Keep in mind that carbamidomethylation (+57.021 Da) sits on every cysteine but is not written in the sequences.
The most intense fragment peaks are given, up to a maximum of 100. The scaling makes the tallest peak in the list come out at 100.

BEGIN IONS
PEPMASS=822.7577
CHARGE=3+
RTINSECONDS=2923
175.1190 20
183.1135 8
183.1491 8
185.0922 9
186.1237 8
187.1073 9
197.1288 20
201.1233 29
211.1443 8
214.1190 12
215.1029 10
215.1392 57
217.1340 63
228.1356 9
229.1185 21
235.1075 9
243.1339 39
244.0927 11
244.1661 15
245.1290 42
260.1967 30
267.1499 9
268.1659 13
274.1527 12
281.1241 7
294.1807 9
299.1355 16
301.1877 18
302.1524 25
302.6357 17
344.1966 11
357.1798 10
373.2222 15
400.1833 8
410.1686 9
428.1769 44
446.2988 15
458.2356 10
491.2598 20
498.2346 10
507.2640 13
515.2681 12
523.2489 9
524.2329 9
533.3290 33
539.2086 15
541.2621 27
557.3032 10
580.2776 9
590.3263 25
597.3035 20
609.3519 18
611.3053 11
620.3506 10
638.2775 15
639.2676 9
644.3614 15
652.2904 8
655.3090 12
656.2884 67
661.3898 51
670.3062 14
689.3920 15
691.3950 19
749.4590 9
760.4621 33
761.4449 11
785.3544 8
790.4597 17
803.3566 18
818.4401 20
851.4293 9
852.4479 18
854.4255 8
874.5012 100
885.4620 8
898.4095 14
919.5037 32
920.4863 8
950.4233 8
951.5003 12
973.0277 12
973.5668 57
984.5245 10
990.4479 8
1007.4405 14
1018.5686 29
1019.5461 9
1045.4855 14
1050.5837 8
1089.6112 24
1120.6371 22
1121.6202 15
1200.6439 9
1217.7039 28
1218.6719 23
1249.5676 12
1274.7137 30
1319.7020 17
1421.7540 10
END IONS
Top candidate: IEPSNELDFFGPFVNVQSSVIK
Probability correct: 99%
PTMs: none
Chemical formula: C114H172N26O35
Precursor mass error: +1.4 ppm
Intensity explained: 45%
Bond coverage: 15 of 21
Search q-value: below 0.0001
Source protein: Vesicle associated membrane protein vamp (EmuJ_001122200, A0A068YJK7)
Position in protein: 11-32
Organism: Echinococcus multilocularis
Matched peaks: 260.1967 (y2); 446.2988 (y4); 533.3290 (y5); 661.3898 (y6); 760.4621 (y7); 874.5012 (y8); 973.5668 (y9); 1120.6371 (y10); 1217.7039 (y11); 609.3519 (y11++); 1274.7137 (y12); 243.1339 (b2); 541.2621 (b5); 670.3062 (b6); 898.4095 (b8); 1045.4855 (b9); 1249.5676 (b11); 644.3614 (y6-NH3); 523.2489 (b5-H2O); 524.2329 (b5-NH3); 652.2904 (b6-H2O); 215.1392 (a2); 281.1241 (int PSN-H2O); 299.1355 (int PSN); 302.1524 (int FGP); 344.1966 (int PFV); 357.1798 (int NEL); 410.1686 (int DFF); 428.1769 (int EPSN); 656.2884 (int PSNELD)

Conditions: Species of origin: Echinococcus multilocularis. Sample details: material: metacestode vesicle tissue; method: nanoLC C18, Q Exactive, data-dependent label-free. Digestion protease: trypsin. Fragmentation by HCD.